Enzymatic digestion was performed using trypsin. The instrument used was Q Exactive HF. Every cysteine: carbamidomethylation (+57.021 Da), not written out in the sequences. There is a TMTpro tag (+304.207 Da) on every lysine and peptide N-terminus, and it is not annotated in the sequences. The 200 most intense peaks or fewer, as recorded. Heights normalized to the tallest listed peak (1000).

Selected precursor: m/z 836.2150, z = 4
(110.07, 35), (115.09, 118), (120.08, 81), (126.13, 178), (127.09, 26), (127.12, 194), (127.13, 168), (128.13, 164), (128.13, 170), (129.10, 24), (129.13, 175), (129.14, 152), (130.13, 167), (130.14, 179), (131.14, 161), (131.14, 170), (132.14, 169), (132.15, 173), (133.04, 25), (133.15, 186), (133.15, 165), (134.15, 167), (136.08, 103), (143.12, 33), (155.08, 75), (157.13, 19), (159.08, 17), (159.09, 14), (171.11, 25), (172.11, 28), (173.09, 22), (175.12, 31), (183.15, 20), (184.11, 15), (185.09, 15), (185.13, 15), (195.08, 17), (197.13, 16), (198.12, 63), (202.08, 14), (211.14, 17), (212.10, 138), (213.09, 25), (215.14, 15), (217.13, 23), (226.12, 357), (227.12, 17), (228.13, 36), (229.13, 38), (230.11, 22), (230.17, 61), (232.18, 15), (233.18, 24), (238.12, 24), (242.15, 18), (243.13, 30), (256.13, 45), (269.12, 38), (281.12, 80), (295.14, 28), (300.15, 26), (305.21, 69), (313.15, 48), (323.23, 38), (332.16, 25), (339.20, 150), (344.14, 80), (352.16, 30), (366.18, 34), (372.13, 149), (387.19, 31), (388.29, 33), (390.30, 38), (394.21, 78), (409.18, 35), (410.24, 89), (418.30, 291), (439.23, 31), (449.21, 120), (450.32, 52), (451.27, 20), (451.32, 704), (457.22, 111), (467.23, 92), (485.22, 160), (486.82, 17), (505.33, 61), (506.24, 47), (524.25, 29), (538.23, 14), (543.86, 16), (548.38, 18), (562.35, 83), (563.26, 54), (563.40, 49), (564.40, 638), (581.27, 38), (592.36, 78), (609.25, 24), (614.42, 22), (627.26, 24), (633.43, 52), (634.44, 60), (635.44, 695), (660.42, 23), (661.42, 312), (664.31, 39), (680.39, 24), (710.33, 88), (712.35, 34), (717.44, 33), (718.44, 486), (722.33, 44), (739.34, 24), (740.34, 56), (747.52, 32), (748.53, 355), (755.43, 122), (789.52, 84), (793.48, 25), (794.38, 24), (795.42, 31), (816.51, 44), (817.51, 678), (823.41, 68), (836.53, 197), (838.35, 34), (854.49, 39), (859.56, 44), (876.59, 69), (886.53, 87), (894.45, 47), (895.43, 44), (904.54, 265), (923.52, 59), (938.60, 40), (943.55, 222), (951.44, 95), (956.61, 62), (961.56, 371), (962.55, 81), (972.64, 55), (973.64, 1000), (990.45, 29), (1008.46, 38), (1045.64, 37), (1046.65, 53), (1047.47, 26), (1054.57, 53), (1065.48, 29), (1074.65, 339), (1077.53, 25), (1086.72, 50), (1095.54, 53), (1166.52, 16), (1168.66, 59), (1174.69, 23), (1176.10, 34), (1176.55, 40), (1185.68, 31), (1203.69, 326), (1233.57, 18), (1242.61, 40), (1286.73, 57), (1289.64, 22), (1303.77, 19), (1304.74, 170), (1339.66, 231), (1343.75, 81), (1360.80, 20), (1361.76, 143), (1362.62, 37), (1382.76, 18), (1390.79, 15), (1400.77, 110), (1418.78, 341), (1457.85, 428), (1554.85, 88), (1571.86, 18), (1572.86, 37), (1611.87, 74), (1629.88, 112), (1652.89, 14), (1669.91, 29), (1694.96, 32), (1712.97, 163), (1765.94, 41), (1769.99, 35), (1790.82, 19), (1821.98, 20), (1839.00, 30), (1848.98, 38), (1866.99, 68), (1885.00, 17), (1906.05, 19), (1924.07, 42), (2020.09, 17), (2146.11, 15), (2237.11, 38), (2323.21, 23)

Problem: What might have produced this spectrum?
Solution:
  ISGVGVSGLETGGPGGPGTPGGCLPQLALK: 0.99

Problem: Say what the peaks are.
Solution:
973.64: y6
451.32: y1
635.44: y3
817.51: b6
564.40: y2
718.44: b5
1457.85: y11
961.56: b8
226.12: int. PQ
748.53: y4
1418.78: b13
1074.65: b9
1203.69: b10
661.42: b4
418.30: b1
904.54: b7
943.55: b8-H2O
127.12: tag reporter
133.15: tag reporter
130.14: tag reporter
126.13: tag reporter
129.13: tag reporter
132.15: tag reporter
131.14: tag reporter
128.13: tag reporter
1304.74: b11
132.14: tag reporter
127.13: tag reporter
130.13: tag reporter
134.15: tag reporter
133.15: tag reporter
128.13: tag reporter
1712.97: y14
131.14: tag reporter
485.22: int. PGGCL
129.14: tag reporter
339.20: int. LPQ
372.13: int. PGGC
1361.76: b12
212.10: int. GGP
1629.88: b16
1400.77: b13-H2O
467.23: int. PGGPGT
410.24: int. PQLA
1554.85: b15-H2O
886.53: b7-H2O
789.52: a6
562.35: b3
1343.75: b12-H2O
155.08: int. GP
1611.87: b16-H2O
305.21: intact tag
876.59: y5
1866.99: b19-H2O
198.12: int. PQ-CO
956.61: y6-NH3
505.33: b2
1286.73: b11-H2O
1046.65: a9
633.43: a4
1086.72: y7
313.15: int. TGGP
256.13: int. PGT
859.56: y5-NH3
1924.07: y17
1765.94: b18-H2O
269.12: int. GGPG
390.30: a1
1572.86: b15
1769.99: y15
366.18: int. PGGPG
143.12: int. GL-CO
1694.96: y14-H2O
1185.68: b10-H2O
387.19: int. SGLE
243.13: int. LE
127.09: int. GP-CO
300.15: int. GLE
133.04: Imm-C(cam)
171.11: int. GL
238.12: int. PGT-H2O
1360.80: y10
183.15: int. LP-CO
1906.05: y17-H2O
1303.77: y9
157.13: int. LA-CO
242.15: int. QL
159.08: int. TG
2020.09: y19-H2O
211.14: int. LP
227.12: int. PQ+i
1885.00: b19
543.86: y7(2+)
1390.79: a13
185.13: int. LA
215.14: int. LE-CO

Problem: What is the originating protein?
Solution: Peroxisomal biogenesis factor 11 beta (Pex11b, Q4KM24), residues 159 to 188.

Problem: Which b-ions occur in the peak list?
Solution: b1, b2, b3, b4, b5, b6, b7, b8, b9, b10, b11, b12, b13, b15, b16 and b19.

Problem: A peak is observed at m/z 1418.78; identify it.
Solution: At m/z 1418.78: b13, corresponding to the first 13 residues (ISGVGVSGLETGG), charge 1+.

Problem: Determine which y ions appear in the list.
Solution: y1, y2, y3, y4, y5, y6, y7, y9, y10, y11, y14, y15 and y17.